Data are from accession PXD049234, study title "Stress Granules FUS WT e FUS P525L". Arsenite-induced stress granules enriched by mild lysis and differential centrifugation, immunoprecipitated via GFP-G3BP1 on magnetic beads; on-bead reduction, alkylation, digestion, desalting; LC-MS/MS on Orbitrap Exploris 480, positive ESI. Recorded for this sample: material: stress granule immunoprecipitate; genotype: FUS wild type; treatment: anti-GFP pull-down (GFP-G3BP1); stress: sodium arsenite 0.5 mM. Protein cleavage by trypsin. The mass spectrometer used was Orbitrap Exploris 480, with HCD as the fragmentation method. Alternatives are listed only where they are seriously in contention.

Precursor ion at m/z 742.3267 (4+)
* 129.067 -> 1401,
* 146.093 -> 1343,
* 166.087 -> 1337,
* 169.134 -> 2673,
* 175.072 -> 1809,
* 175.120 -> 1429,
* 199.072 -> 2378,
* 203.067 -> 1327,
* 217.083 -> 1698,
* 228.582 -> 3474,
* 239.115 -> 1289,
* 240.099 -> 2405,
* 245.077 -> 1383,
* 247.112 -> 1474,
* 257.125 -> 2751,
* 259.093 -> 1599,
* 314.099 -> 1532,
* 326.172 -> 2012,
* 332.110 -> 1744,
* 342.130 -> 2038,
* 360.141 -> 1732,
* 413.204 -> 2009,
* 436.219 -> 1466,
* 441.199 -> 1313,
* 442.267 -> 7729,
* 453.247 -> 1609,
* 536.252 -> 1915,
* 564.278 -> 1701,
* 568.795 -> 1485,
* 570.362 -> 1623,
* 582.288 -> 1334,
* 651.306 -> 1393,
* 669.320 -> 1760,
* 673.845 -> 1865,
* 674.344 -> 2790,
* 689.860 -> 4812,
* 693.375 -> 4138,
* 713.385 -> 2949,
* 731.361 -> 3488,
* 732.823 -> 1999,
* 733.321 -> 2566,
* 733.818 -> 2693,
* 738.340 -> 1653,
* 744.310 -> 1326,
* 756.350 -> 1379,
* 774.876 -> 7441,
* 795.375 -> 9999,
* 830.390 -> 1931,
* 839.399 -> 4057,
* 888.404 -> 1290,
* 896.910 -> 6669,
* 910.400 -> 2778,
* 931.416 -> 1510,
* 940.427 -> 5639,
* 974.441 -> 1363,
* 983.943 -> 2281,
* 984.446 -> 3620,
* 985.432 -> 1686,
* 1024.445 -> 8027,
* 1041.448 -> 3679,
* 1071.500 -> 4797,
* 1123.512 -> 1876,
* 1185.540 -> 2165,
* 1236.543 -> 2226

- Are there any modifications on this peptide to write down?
  None.

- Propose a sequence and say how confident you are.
  #1 QQPVESSEDSSDESDSSSEEEKKPPTK (prob. 0.99)

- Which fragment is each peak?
  internal SS (175.072), internal ES-H2O (199.072), internal DS (203.067), internal ES (217.083), b2-H2O (239.115), b2-NH3 (240.099), internal ED (245.077), b2 (257.125), internal SED-H2O (314.099), internal PVE (326.172), internal SED (332.110), internal PVES (413.204), b4-NH3 (436.219), y4 (442.267), b4 (453.247), b5-H2O (564.278), y5 (570.362), b5 (582.288), b6-H2O (651.306), b6 (669.320), y12++ (673.845), y12++ M+1 (674.344), y13++ (731.361), b7-H2O (738.340), b7 (756.350), y14++ (774.876), y15-H2O++ (830.390), y15++ (839.399), y16-NH3++ (888.404), y16++ (896.910), y17-H2O++ (931.416), y17++ (940.427), y18++ (983.943), y18++ M+1 (984.446), y19++ (1041.448)
Probably mixed in: EETVNDPEEAGHR (2+, m/z 741.83): y1 (175.120), b2 (259.093), b3 (360.141), y7 (795.375), y8 (910.400), y9 (1024.445), y10 (1123.512)